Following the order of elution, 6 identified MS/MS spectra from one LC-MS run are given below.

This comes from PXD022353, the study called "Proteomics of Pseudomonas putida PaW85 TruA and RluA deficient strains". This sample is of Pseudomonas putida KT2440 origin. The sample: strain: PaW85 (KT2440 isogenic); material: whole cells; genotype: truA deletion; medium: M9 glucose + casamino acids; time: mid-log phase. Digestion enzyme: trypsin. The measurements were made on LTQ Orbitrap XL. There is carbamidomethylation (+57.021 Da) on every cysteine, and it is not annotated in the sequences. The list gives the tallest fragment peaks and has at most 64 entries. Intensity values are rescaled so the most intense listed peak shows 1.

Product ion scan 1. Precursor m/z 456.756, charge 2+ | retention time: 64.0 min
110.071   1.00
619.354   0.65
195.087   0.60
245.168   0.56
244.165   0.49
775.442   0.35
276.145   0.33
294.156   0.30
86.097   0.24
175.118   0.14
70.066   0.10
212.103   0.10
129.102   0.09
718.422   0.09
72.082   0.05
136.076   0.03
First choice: HGVPALYR (0.99)
Chemical formula: C42H65N13O10 | Bond coverage: 4 of 7 | From protein: Ribonuclease R (rnr, Q88DE6) | Order taken from the database: P4-Y7
Assigned peaks: 175.118 y1 | 619.354 y5 | 718.422 y6 | 775.442 y7 | 195.087 b2 | 294.156 b3 | 276.145 b3-H2O | 70.066 immonium P | 72.082 immonium V | 86.097 immonium L/I | 110.071 immonium H | 136.076 immonium Y

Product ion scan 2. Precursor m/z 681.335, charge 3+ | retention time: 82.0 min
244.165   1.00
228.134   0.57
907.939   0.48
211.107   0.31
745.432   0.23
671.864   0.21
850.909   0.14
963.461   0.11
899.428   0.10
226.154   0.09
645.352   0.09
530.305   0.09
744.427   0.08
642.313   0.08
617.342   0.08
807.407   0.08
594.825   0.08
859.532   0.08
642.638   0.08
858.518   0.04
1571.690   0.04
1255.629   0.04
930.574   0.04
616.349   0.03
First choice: VQNSGTEAYEGHQAINVPK (0.90)
Chemical formula: C87H136N26O31 | Bond coverage: 5 of 18 | From protein: TonB-dependent ferric siderophore receptor (PP_1847, Q88LT1) | Order taken from the database: V1-Q2, G5-A8, Y9-V17, P18-K19
Assigned peaks: 244.165 y2 | 1255.629 y11 | 807.407 y15 2+ | 850.909 y16 2+ | 907.939 y17 2+ | 228.134 b2 | 226.154 y2-H2O | 899.428 y17-NH3 2+ | 963.461 y18-NH3 2+ | 211.107 b2-NH3

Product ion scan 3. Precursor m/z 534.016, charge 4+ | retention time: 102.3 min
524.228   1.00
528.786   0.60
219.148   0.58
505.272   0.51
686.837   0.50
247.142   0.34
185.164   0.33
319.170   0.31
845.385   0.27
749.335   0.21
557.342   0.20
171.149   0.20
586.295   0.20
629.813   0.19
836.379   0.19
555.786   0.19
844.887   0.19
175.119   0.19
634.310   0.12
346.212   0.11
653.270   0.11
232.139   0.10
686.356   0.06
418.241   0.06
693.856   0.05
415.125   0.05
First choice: FVVVNSDNSDSYLRQPHR (0.90)
Chemical formula: C92H141N29O30 | Bond coverage: 8 of 17 | From protein: Glutarate 2-hydroxylase (glaH, Q88IU0) | Order taken from the database: F1-V2, N5-D7, S11-H17
Assigned peaks: 175.119 y1 | 528.786 y8 2+ | 586.295 y9 2+ | 629.813 y10 2+ | 686.837 y11 2+ | 844.887 y14 2+ | 247.142 b2 | 346.212 b3 | 836.379 y14-NH3 2+ | 219.148 a2 | 845.385 y14 2+ M+1

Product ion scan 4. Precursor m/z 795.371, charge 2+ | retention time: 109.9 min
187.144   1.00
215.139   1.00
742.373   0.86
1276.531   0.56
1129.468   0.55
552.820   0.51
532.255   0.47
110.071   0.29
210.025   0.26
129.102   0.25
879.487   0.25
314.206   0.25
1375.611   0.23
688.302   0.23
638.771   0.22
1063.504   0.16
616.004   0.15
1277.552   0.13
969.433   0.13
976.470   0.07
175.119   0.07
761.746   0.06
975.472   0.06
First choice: TIVFCDDINHAER (0.90)
Chemical formula: C67H104N20O23S | Bond coverage: 5 of 12 | From protein: Type I restriction enzyme EcoAI R protein (hsdR, Q88DS9) | Order taken from the database: T1-I2, D6-E12
Assigned peaks: 175.119 y1 | 969.433 y8 | 1129.468 y9 | 1276.531 y10 | 638.771 y10 2+ | 1375.611 y11 | 688.302 y11 2+ | 215.139 b2 | 314.206 b3 | 187.144 a2 | 110.071 immonium H

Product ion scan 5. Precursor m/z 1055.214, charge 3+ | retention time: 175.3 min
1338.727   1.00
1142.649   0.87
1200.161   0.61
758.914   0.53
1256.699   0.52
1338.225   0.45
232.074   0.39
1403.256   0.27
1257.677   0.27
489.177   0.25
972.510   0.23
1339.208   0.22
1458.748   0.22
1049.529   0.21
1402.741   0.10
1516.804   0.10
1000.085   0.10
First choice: ACQEYLDGIDQLKLPHDRIPQLGEINK (0.90)
Chemical formula: C138H223N39O44S | Bond coverage: 8 of 26 | From protein: Phenylalanine-4-hydroxylase (phhA, Q88EH3) | Order taken from the database: A1-C2, G8-D10, Q11-L14, P15-K27
Assigned peaks: 1516.804 y13 | 758.914 y13 2+ | 1000.085 y17 2+ | 1142.649 y20 2+ | 1200.161 y21 2+ | 1256.699 y22 2+ | 1338.225 y23 2+ | 1402.741 y24 2+ | 232.074 b2 | 489.177 b4 | 1049.529 p-NH3 3+ | 1338.727 y23 2+ M+1

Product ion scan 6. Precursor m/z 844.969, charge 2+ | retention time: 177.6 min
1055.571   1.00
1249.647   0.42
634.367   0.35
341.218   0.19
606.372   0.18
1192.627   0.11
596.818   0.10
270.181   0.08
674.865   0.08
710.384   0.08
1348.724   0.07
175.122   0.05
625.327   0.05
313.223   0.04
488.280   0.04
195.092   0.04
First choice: VGLAVGHPDLIEALER (0.90)
Chemical formula: C75H125N21O23 | Bond coverage: 7 of 15 | From protein: Histidinol-phosphate aminotransferase (hisC, Q88P86) | Order taken from the database: V1-L3, P8-E12, A13-E15
Assigned peaks: 175.122 y1 | 488.280 y4 | 1055.571 y9 | 1192.627 y10 | 596.818 y10 2+ | 1249.647 y11 | 625.327 y11 2+ | 1348.724 y12 | 674.865 y12 2+ | 710.384 y13 2+ | 270.181 b3 | 341.218 b4 | 634.367 b7 | 313.223 a4 | 606.372 a7